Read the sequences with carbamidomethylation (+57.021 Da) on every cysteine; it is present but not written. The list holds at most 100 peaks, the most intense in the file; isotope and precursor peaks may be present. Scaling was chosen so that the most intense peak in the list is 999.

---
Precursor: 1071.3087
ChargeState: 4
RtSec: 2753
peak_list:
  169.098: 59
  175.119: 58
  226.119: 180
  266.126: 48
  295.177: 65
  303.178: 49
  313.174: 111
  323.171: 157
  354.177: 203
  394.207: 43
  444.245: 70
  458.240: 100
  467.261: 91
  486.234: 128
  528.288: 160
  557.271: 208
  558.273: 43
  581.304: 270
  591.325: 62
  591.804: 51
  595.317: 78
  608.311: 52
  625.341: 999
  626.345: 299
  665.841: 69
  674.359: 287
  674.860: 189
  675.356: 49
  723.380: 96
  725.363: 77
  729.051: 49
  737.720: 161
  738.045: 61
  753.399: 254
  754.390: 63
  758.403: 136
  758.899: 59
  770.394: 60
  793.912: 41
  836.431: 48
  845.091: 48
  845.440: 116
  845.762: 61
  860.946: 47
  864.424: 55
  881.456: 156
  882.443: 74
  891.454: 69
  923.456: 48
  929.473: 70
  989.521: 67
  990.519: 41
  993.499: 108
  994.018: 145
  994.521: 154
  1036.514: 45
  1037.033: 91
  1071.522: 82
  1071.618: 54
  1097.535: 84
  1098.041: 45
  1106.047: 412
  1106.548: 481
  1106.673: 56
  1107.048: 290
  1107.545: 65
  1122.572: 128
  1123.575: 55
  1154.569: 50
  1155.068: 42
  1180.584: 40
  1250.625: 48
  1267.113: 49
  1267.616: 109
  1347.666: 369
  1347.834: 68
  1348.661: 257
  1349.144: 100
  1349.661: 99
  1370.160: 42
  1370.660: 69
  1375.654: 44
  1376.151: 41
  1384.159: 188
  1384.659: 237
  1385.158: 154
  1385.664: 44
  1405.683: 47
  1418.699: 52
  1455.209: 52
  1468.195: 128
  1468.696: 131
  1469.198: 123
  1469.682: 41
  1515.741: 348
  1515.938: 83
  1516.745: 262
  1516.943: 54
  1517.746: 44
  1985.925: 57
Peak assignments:
y1 +R: 175.119
y2 +Q: 303.178
y4 +PQ: 528.288
y5 +P: 625.341
y5^2: 313.174
y6 +Q: 753.399
y7 +Q: 881.456
y11^2: 674.359
y13^2 +PA: 758.403
y14^2 +A: 793.912
y35^3: 1347.666
b4: 444.245
b5 +H: 581.304
b9: 989.521
b15^2: 860.946
b16^2 +H: 929.473
b17^2 +Q: 993.499
b19^3 +PQ: 737.720
b22^3 +PPQ: 845.091
y5-NH3: 608.311
y7-NH3: 864.424
y11-NH3^2: 665.841
y24-NH3^2: 1405.683
b11-H2O^2: 591.325
int AP: 169.098
int QP: 226.119
int QH: 266.126
int PQP: 323.171
int QPQ: 354.177
int PAPQ: 394.207
int PLQQ: 467.261
int PPQY: 486.234
int PPQYA: 557.271
int PQQLQ: 595.317
int PQQLQQ: 723.380
int PPQYA isotope: 558.273
y5 isotope: 626.345
y11^2 isotope: 674.860
y11^2 2nd isotope: 675.356
y13^2 isotope: 758.899
b9 isotope: 990.519
Possible identities:
* KLSDHPPTLPLQQHQHQPQPPQYAPAPQQLQQPPQQR - secure
Modifications: none
Elemental formula: C190H293N59O55
Mass error: +2.6 ppm
Bond coverage: 18 of 36
Organism: Homo sapiens
Order taken from the database: K1-L2, S3-D4, P6-L9, P10-Q15, P18-Q19, P20-Q22, P25-A26, P27-L30, P34-Q35

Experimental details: The sample under study is from Homo sapiens. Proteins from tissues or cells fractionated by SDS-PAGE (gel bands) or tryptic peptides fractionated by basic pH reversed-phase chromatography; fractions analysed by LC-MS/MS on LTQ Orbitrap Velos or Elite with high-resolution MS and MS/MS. Recorded for this sample: clinical group: histologically normal; time: adult; material: CD8+ T cells; extract: basic reversed-phase peptide fractionation; method: basic reversed-phase fractionation, LTQ Orbitrap Elite; fraction: 14. Digested with trypsin. Fragmentation technique: HCD.